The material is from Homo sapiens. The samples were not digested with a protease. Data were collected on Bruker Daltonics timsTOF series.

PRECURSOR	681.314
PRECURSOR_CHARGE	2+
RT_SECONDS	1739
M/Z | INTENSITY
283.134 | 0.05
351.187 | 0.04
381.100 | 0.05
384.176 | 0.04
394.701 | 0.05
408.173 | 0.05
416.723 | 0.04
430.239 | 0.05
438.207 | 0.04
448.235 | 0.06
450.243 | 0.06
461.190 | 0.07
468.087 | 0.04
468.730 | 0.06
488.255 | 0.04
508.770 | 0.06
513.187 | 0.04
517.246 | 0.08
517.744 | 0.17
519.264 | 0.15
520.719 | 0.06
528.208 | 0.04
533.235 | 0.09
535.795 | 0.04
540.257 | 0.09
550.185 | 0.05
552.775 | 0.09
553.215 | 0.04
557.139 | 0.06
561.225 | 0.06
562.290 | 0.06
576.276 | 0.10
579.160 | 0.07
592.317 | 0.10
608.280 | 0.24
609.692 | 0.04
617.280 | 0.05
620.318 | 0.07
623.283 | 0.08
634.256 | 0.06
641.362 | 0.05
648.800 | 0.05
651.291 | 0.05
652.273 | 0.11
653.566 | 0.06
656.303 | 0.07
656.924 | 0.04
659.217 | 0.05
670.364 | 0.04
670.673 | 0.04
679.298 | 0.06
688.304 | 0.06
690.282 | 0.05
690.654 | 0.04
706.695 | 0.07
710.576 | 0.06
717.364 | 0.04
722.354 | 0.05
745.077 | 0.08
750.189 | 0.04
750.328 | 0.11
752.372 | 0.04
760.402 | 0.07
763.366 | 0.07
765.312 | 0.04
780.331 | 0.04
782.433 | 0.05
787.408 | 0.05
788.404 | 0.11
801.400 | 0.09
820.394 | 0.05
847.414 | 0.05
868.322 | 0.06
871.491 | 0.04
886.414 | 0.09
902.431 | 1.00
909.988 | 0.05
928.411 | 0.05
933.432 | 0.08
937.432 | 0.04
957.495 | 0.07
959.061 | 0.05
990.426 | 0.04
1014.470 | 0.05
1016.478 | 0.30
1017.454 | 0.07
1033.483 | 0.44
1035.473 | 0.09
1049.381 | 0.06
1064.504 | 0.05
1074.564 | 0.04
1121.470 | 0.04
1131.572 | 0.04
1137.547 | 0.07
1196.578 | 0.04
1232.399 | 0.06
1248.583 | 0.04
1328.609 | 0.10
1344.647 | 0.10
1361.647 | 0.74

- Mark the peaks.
  int PAN	283.134
b7²⁺	394.701
b9²⁺	517.246
b4	519.264
a5	592.317
b5	620.318
b6	717.364
a7	760.402
b7	788.404
b8	902.431
b9	1033.483

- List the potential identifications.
  RYAQTPANMFY
Estimated confidence: very high, 99%